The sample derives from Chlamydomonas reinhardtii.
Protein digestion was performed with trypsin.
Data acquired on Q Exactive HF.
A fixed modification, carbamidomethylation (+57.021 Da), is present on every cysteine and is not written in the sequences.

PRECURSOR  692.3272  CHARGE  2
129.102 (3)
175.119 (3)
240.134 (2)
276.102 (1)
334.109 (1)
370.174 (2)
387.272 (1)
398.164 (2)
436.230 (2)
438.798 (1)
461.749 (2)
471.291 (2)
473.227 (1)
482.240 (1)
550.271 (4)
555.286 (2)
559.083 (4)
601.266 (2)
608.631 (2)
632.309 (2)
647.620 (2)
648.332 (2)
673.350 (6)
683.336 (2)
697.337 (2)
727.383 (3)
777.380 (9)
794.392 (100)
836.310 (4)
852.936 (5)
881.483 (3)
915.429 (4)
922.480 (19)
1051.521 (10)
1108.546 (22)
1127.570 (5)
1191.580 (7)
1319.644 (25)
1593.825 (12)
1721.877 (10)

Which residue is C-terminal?
Arginine [R].

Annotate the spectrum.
{"y(6)": 794.392, "y(9)": 1108.546, "y(7)": 922.480, "y(8)": 1051.521, "y(6)-NH3": 777.380, "y(10)-CH4SO": 1191.580, "y(4)": 550.271, "y(1)": 175.119, "y(7)^2+": 461.749, "b(5)-CH4SO": 398.164, "y(5)": 697.337, "y(3)": 436.230, "b(3)": 276.102}

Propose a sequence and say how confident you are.
GAM(ox)GEKPFNNFR
Probability correct: 0.99